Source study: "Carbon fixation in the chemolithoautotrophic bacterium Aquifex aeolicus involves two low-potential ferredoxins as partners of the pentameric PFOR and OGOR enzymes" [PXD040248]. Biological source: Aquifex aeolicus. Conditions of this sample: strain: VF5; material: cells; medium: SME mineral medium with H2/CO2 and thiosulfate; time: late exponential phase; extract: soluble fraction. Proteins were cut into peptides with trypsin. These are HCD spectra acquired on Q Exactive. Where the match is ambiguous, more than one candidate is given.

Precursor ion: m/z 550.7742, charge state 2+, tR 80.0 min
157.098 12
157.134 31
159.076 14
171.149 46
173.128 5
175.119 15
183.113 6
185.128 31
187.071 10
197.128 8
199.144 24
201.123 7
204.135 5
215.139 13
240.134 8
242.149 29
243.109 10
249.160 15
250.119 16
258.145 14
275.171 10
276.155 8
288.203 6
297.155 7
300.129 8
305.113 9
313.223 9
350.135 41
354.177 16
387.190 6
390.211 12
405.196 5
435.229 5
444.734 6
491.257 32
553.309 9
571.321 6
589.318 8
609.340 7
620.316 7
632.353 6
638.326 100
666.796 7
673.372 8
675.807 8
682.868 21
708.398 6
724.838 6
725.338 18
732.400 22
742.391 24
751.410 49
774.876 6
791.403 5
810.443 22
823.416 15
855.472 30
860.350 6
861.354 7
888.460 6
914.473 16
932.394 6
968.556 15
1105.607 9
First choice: DAYIFTAGSR
Probability: 99%
Runners-up: n/a
Modified residues: none
Formula: C49H73N13O16
Error: +3.7 ppm
Matched intensity: 31%
Cleavages seen: 6 of 9
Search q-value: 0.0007
From protein: 4Fe-4S Mo/W bis-MGD-type domain-containing protein (aq_116, O66518)
Protein positions: 179-188
Neutral mass: 1099.534 Da
Ion assignments:
* 159.076 = a_2
* 175.119 = y_1
* 187.071 = b_2
* 350.135 = b_3
* 390.211 = y_4
* 491.257 = y_5
* 620.316 = y_6-H2O
* 638.326 = y_6
* 751.410 = y_7
* 914.473 = y_8